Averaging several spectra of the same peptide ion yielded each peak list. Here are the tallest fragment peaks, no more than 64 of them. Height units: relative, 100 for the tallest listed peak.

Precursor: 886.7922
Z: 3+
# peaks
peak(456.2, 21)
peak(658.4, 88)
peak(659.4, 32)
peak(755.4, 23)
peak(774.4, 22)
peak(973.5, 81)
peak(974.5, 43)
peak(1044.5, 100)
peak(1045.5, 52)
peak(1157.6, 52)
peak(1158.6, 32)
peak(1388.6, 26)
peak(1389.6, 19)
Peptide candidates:
- IENVEGLNQFDEILAEADGIILSR - very likely
Modified residues: none; Formula: C116H188N30O41; Calculated monoisotopic mass: 2657.3548 Da; Matched intensity: 96%
Labelled peaks: 1044.5 -> y10 | 658.4 -> y6 | 973.5 -> y9 | 1157.6 -> y11 | 1045.5 -> y10 isotope | 974.5 -> y9 isotope | 659.4 -> y6 isotope | 1158.6 -> y11 isotope | 1388.6 -> b12 | 755.4 -> b7 | 456.2 -> b4 | 1389.6 -> b12 isotope

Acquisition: The analysed material came from Zea mays. Fragmented using HCD. Low-resolution MS/MS; allow 0.5 m/z on fragment masses.